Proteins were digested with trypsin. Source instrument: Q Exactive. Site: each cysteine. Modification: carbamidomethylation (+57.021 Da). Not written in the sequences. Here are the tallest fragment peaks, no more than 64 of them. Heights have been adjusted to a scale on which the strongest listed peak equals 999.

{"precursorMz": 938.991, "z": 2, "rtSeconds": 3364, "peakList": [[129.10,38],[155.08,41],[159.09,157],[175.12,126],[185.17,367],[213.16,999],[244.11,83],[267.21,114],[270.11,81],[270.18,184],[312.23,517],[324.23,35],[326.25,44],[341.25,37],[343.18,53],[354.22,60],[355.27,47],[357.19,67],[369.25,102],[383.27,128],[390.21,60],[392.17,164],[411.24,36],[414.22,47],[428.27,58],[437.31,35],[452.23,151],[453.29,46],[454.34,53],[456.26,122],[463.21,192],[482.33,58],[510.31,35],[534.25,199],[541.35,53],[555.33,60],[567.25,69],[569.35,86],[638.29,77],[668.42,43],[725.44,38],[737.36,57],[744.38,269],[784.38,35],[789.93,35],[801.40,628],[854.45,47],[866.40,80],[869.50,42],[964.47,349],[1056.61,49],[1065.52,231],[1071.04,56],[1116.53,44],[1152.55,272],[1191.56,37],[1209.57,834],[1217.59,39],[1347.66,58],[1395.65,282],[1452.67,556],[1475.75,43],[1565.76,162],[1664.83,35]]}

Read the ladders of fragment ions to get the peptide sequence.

Precursor m/z = 938.991, charge = 2+, neutral mass = 1875.967 Da.

y fragments, read from the C-terminus, starting with one water and one proton (19.018):
y1 175.12: +156.10 = R
y3 392.17: +217.05 = tentatively C(+57.02) + G, order unknown
y4 463.21: +71.04 = A
y5 534.25: +71.04 = A
y7 744.38: +210.13 = tentatively L/I + P, order unknown
y8 801.40: +57.02 = G
y9 964.47: +163.07 = Y
y10 1065.52: +101.05 = T
y11 1152.55: +87.03 = S
y12 1209.57: +57.02 = G
y13 1395.65: +186.08 = W
y14 1452.67: +57.02 = G
y15 1565.76: +113.09 = L/I
y16 1664.83: +99.07 = V
Mass difference, last y ion to MH+: 212.14 = tentatively L/I + V, order unknown

Start at 1.007 (a proton) and follow the b series from the N-terminus:
b2 213.16: +212.15 = tentatively L/I + V, order unknown
b3 312.23: +99.07 = V
b5 482.33: +170.10 = tentatively A + V, or G + L/I, order unknown
b6 668.42: +186.09 = W
b7 725.44: +57.02 = G

Together the steps give <212.15>VLGWGSTYG<210.13>AA<217.05>R, with each open stretch written as its mass. Mass does not tell L from I, so L stands for either.

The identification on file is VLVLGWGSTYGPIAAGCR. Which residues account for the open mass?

212.15 Da is VL, whose residues add up to 212.152.
210.13 Da is PI, whose residues add up to 210.137.
217.05 Da is GC[Carbamidomethyl], whose residues add up to 217.052.
The peptide's calculated mass is 1875.967 Da.

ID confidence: 0.99
Fragment matches: 155.08: internal GP, 159.09: imm. W, 175.12: y1, 185.17: a2, 213.16: b2, 244.11: internal GW, 270.18: internal VLG, 312.23: b3, 357.19: internal LGW, 383.27: internal LVLG, 392.17: y3, 414.22: internal LGWG, 454.34: a5, 456.26: internal VLGW, 463.21: y4, 482.33: b5, 534.25: y5, 668.42: b6, 725.44: b7, 744.38: y7, 784.38: y8-NH3, 801.40: y8, 964.47: y9, 1065.52: y10, 1152.55: y11, 1191.56: y12-H2O, 1209.57: y12, 1395.65: y13, 1452.67: y14, 1565.76: y15, 1664.83: y16